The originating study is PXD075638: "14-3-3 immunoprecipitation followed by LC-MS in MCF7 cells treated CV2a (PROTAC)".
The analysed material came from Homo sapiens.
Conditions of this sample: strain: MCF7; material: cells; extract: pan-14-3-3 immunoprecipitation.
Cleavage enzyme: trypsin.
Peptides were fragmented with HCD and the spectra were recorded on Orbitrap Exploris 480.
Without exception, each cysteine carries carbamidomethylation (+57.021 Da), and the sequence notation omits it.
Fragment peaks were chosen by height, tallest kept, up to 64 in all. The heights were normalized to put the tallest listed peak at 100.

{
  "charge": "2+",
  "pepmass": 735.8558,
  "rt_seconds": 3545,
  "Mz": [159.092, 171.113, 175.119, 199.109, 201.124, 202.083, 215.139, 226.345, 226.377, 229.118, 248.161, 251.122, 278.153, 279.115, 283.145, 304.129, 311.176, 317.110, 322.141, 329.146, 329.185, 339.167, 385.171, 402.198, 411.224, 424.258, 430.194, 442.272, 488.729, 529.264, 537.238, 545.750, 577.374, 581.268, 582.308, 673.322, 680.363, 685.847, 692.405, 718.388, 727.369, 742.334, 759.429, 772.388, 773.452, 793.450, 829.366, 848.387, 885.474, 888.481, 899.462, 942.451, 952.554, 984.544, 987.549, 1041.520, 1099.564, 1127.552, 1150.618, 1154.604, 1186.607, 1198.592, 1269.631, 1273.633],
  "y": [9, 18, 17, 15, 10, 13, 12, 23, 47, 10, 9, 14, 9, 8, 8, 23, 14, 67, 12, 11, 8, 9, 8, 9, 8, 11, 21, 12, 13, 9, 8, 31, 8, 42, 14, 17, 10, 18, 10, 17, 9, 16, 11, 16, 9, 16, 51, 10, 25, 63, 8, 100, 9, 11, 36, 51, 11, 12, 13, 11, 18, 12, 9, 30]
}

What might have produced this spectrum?
#1 SNDLVLSCPYFR	99%

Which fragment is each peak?
175.119: y1 | 202.083: b2 | 317.110: b3 | 402.198: a4 | 430.194: b4 | 529.264: b5 | 582.308: y4 | 742.334: y5 | 829.366: y6 | 942.451: y7 | 1041.520: y8 | 1154.604: y9 | 1269.631: y10
Another precursor seems to contribute: TPSSDVLVFDYTK, 2+, precursor 736.37. Ions: 199.109: b2 | 248.161: y2 | 411.224: y3 | 673.322: y5 | 772.388: y6 | 885.474: y7 | 984.544: y8 | 1099.564: y9 | 1186.607: y10 | 1273.633: y11